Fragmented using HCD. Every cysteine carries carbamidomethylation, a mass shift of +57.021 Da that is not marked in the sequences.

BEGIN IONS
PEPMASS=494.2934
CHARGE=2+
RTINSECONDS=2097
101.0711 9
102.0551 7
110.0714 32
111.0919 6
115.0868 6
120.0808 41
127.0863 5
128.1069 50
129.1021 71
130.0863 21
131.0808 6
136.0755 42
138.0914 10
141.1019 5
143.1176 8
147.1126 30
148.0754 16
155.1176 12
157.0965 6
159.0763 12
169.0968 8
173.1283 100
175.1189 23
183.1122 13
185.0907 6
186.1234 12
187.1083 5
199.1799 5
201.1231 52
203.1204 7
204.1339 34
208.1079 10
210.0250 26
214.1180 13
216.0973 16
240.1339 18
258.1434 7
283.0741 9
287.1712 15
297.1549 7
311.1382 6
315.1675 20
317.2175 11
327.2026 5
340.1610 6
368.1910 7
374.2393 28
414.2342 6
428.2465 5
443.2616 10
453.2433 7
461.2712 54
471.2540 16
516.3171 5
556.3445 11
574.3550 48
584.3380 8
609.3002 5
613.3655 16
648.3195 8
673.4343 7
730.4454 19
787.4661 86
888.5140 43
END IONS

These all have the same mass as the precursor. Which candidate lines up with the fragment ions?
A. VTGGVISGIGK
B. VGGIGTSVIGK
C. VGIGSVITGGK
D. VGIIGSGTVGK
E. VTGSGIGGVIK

VTGGVISGIGK, listed as A. A count of matched b and y ions gives 13 for A, 7 for B, 7 for C, 6 for D and 6 for E.

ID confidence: confident, 99%
Labelled peaks:
129.1021 y1-H2O
130.0863 y1-NH3
131.0808 internal-TG-CO
147.1126 y1
157.0965 internal-GV
159.0763 internal-TG
173.1283 a2
183.1122 b2-H2O
186.1234 y2-H2O
187.1083 y2-NH3
201.1231 b2
204.1339 y2
214.1180 internal-GGV
216.0973 internal-TGG
240.1339 b3-H2O
258.1434 b3
287.1712 a4
297.1549 b4-H2O
315.1675 b4
317.2175 y3
327.2026 internal-GGVI
374.2393 y4
414.2342 b5
443.2616 y5-H2O
461.2712 y5
556.3445 y6-H2O
574.3550 y6
730.4454 y8
787.4661 y9
888.5140 y10